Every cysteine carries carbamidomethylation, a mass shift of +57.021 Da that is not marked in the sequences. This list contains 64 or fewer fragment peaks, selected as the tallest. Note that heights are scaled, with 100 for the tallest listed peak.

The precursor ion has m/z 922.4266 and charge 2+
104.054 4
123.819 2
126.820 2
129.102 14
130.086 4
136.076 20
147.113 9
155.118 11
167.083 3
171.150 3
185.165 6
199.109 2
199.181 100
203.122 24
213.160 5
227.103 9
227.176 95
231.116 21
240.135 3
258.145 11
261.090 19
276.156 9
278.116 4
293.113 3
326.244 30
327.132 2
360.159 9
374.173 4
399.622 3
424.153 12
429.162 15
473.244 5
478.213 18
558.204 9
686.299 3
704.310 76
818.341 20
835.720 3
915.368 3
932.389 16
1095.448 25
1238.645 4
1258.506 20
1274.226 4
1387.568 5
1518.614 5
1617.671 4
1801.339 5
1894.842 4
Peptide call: LIVMEYYNNPESDEK
Match confidence: secure, 99%
Chemical formula: C81H122N18O29S; Precursor error: +2.2 ppm; Matched intensity: 93%; Cleavages seen: 11 of 14; Measured neutral mass: 1842.839 Da
Peak labels: 104.054 = M immonium, 129.102 = y1-H2O, 130.086 = y1-NH3, 136.076 = Y immonium, 147.113 = y1, 185.165 = internal IV-CO, 199.109 = internal PE-CO, 199.181 = a2, 203.122 = internal VM-CO, 213.160 = internal IV, 227.103 = internal PE, 227.176 = b2, 231.116 = internal VM, 258.145 = y2-H2O, 261.090 = internal ME, 276.156 = y2, 278.116 = internal YN, 293.113 = internal EY, 326.244 = b3, 327.132 = internal YY, 360.159 = internal VME, 424.153 = internal MEY, 429.162 = internal PESD, 473.244 = internal IVME, 478.213 = y4, 558.204 = internal PESDE, 686.299 = y6-H2O, 704.310 = y6, 818.341 = y7, 915.368 = y8-NH3, 932.389 = y8, 1095.448 = y9, 1258.506 = y10, 1387.568 = y11, 1518.614 = y12, 1617.671 = y13

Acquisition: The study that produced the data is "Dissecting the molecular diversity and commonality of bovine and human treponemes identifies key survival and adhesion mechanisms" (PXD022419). Conditions of this sample: organism: Treponema pedis; material: cell pellet. Digestion: trypsin. Analysis was carried out on Q Exactive.